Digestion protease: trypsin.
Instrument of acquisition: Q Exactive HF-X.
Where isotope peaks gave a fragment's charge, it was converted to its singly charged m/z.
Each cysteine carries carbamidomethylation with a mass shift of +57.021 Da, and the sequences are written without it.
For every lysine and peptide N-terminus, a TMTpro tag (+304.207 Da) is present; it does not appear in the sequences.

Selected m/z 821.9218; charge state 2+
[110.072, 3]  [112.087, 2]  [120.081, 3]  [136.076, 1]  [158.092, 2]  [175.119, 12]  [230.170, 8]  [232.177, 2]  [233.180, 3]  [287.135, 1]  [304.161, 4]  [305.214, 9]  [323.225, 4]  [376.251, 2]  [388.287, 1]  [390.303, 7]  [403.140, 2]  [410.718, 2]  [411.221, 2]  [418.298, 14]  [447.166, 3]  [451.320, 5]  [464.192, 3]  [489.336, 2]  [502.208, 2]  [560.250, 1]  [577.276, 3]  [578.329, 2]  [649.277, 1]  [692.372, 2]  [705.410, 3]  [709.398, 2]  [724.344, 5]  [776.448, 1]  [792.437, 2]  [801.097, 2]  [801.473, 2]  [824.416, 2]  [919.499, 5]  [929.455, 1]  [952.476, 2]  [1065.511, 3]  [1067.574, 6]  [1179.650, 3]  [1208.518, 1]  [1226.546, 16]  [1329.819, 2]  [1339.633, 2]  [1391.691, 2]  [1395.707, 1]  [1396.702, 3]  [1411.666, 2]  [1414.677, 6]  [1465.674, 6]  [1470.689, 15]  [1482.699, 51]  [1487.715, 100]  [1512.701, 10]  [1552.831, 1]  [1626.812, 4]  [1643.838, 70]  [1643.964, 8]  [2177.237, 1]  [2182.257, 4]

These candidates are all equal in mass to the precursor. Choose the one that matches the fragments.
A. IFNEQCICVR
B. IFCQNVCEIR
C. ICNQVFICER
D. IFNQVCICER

C; ICNQVFICER.

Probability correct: 99%
Peak annotations:
- 112.087: R-NH3 immonium
- 120.081: F immonium
- 158.092: y1-NH3
- 175.119: y1
- 287.135: y2-NH3
- 304.161: y2
- 305.214: whole tag
- 390.303: a1
- 418.298: b1
- 447.166: y3-NH3
- 464.192: y3
- 560.250: y4-NH3
- 577.276: y4
- 578.329: b2
- 692.372: b3
- 724.344: y5
- 919.499: b5
- 1065.511: y8
- 1179.650: b7
- 1208.518: y9-NH3